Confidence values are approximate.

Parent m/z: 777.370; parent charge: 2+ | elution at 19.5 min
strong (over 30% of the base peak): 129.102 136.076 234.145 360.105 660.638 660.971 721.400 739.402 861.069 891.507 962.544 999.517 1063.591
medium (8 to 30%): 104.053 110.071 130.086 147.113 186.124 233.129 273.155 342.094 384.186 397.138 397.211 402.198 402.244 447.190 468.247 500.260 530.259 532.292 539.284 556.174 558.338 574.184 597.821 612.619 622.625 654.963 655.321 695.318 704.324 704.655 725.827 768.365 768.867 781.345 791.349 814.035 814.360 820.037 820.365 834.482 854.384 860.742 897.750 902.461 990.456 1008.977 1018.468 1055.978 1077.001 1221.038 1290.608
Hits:
1. EDDMTAGIYRPASK (very high)
Monoisotopic mass: 1552.7192 Da; Protein: Aldehyde dehydrogenase (Pyrroloquinoline-quinone) (Celly_2800, F0RB40); Protein positions: 425-438
Explained peaks:
- 104.05: imm(M)
- 129.10: y1-H2O
- 130.09: y1-NH3
- 136.08: imm(Y)
- 147.11: y1
- 234.15: y2
- 342.09: b3-H2O
- 360.11: b3
- 532.29: y10²⁺
- 558.34: y5
- 574.18: b5-H2O
- 597.82: y11²⁺
- 695.32: b13-H2O²⁺
- 704.32: b13²⁺
- 721.40: y6
- 768.37: precursor-H2O²⁺
- 768.87: precursor-H2O²⁺ iso1
- 834.48: y7
- 891.51: y8
- 962.54: y9
- 1063.59: y10
Likely interfering peptide: SGKEQPQTTHADRYHENMPYSIAAYSK (4+), giving b3 273.16, y3 397.21, b4 402.20, y4 468.25, b5 530.26, y5 539.28, y7 739.40, y8 902.46, y9 999.52

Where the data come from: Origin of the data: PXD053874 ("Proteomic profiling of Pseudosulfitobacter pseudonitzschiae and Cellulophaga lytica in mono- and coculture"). The study covers Cellulophaga lytica and Pseudosulfitobacter pseudonitzschiae. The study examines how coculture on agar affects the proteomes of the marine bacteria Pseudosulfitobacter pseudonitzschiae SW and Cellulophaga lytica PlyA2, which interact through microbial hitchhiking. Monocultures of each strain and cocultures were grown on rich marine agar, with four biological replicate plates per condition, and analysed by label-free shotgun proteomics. Recorded for this sample: material: cells from agar colonies; medium: RMAR agar (1.2% agar). The proteins had been digested by trypsin. The instrument in this experiment was Orbitrap Exploris 480; ions were fragmented by HCD.